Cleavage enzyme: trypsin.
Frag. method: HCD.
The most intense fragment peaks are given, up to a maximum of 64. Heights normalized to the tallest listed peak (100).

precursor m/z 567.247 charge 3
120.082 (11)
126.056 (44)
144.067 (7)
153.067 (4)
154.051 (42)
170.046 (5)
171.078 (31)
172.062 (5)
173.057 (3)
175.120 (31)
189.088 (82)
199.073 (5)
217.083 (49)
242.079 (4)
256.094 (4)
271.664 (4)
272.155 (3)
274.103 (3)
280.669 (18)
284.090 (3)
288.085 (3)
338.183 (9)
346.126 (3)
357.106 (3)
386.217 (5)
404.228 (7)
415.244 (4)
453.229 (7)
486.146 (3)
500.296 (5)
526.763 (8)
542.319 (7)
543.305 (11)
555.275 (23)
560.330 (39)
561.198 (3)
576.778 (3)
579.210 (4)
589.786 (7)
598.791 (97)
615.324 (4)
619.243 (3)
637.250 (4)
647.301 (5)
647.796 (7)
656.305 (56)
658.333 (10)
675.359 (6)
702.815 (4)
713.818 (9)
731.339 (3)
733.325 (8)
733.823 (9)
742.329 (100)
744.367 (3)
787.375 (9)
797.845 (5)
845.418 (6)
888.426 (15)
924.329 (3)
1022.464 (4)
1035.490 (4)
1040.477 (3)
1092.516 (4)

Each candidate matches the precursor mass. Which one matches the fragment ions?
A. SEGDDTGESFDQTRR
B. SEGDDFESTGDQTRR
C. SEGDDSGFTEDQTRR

(C)
b and y ion matches: 11 for A, 11 for B and 14 for C.

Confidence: 0.99
Explained peaks: 175.120 = y1+; 560.330 = y4+; 280.669 = y4++; 675.359 = y5+; 338.183 = y5++; 453.229 = y7++; 526.763 = y8++; 555.275 = y9++; 598.791 = y10++; 656.305 = y11++; 713.818 = y12++; 742.329 = y13++; 217.083 = b2+; 274.103 = b3+; 415.244 = y3-NH3+; 542.319 = y4-H2O+; 543.305 = y4-NH3+; 271.664 = y4-H2O++; 272.155 = y4-NH3++; 658.333 = y5-NH3+; 787.375 = y6-NH3+; 888.426 = y7-NH3+; 1035.490 = y8-NH3+; 1092.516 = y9-NH3+; 589.786 = y10-H2O++; 647.301 = y11-H2O++; 647.796 = y11-NH3++; 733.325 = y13-H2O++; 733.823 = y13-NH3++; 797.845 = y14-H2O++; 199.073 = b2-H2O+; 256.094 = b3-H2O+; 486.146 = b5-H2O+; 189.088 = a2+; 173.057 = int(GD); 288.085 = int(GDD); 346.126 = int(TED); 386.217 = int(QTR); 120.082 = immonium F